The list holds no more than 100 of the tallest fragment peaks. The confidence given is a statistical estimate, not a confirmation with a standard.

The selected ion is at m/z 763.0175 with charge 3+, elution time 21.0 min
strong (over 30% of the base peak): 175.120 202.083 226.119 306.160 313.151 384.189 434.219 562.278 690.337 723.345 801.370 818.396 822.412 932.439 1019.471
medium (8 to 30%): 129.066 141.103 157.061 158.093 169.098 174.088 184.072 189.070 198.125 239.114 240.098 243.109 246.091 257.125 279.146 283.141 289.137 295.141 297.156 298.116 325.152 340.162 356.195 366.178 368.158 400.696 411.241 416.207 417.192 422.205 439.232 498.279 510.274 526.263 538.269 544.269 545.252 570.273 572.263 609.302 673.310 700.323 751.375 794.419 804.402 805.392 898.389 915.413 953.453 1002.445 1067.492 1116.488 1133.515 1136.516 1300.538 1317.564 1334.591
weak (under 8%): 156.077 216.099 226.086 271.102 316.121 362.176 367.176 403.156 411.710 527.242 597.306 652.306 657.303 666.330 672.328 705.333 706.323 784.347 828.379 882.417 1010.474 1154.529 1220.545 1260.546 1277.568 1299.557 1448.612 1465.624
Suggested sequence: APQSPQGGVMGGSNSNQQQQMR - 0.99
Mods: none; Share of listed intensity explained: 83%; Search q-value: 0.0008; Precursor neutral mass: 2286.031 Da; Residues whose order the peaks leave open: A1-P2, P5-Q6
Labelled peaks: 175.120 y1, 306.160 y2, 434.219 y3, 562.278 y4, 690.337 y5, 818.396 y6, 932.439 y7, 1019.471 y8, 1133.515 y9, 1220.545 y10, 1277.568 y11, 1334.591 y12, 1465.624 y13, 169.098 b2, 297.156 b3, 384.189 b4, 609.302 b6, 723.345 b8, 822.412 b9, 953.453 b10, 1010.474 b11, 1067.492 b12, 1154.529 b13, 158.093 y1-NH3, 289.137 y2-NH3, 416.207 y3-H2O, 417.192 y3-NH3, 544.269 y4-H2O, 545.252 y4-NH3, 673.310 y5-NH3, 801.370 y6-NH3, 915.413 y7-NH3, 1002.445 y8-NH3, 1116.488 y9-NH3, 1260.546 y11-NH3, 1317.564 y12-NH3, 1448.612 y13-NH3, 279.146 b3-H2O, 366.178 b4-H2O, 705.333 b8-H2O, 706.323 b8-NH3, 804.402 b9-H2O, 805.392 b9-NH3, 1136.516 b13-H2O, 141.103 a2, 356.195 a4, 794.419 a9, 174.088 int(SN-CO), 184.072 int(SN-H2O), 189.070 int(MG), 198.125 int(PQ-CO), 202.083 int(SN), 216.099 int(QS), 226.119 int(PQ), 243.109 int(NQ), 246.091 int(MGG), 257.125 int(QQ), 283.141 int(PQG), 295.141 int(PQS-H2O), 313.151 int(PQS), 340.162 int(PQGG), 403.156 int(SNSN), 439.232 int(PQGGV), 570.273 int(PQGGVM)

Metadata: The sample was taken from Homo sapiens. Conditions of this sample: strain: HEK293T; material: cells; genotype: Flag-YAP with HA-TAK1 kinase-dead overexpression; extract: anti-Flag immunoprecipitate (YAP). Proteins were digested with trypsin. These are HCD spectra acquired on LTQ Orbitrap Elite.